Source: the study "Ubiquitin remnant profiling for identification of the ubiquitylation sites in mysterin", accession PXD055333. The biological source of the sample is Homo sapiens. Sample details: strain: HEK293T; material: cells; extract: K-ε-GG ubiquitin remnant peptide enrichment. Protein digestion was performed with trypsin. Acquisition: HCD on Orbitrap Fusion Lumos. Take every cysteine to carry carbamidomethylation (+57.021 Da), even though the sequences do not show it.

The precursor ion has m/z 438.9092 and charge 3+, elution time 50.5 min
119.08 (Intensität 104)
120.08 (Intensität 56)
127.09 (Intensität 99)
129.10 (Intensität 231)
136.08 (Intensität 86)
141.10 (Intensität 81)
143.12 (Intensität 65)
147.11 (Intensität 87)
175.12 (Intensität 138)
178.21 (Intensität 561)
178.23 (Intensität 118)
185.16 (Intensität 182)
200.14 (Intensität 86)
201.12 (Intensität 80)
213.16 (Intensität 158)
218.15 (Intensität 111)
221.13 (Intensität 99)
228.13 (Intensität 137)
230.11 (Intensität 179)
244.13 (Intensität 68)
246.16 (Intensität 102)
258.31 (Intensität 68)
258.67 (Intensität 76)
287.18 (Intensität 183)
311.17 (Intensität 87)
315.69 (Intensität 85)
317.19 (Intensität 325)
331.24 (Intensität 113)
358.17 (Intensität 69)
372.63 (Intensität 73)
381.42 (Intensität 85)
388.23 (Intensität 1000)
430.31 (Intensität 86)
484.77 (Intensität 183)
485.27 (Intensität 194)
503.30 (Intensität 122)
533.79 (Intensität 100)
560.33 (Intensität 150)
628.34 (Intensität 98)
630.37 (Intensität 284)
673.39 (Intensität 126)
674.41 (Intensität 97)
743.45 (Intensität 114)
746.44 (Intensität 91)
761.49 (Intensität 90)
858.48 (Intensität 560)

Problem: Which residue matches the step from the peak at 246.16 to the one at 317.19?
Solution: Delta = 71.03; match: alanine (A) (residue mass 71.04).

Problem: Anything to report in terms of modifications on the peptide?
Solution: Modified: yes (a diglycine remnant of ubiquitin on K8).

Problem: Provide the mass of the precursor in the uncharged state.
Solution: 1313.706 Da = 3 × (m/z − 1.00728).

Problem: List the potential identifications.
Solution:
- GGLTQDLK(gg)AAAR 0.99

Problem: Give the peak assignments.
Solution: y4 (388.23); y7 (858.48); y3 (317.19); y5 (630.37); y8-H2O(2+) (484.77); int. TQ (230.11); y1 (175.12); b3 (228.13); y6 (743.45); y2 (246.16); b4-H2O (311.17); a3 (200.14); y5(2+) (315.69)

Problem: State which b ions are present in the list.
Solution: b3.

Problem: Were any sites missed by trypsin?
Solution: No site was missed.

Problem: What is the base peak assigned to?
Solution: m/z 388.23 is y4: the last 4 residues (AAAR), charge 1+.

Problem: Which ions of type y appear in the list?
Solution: y1, y2, y3, y4, y5, y6 and y7.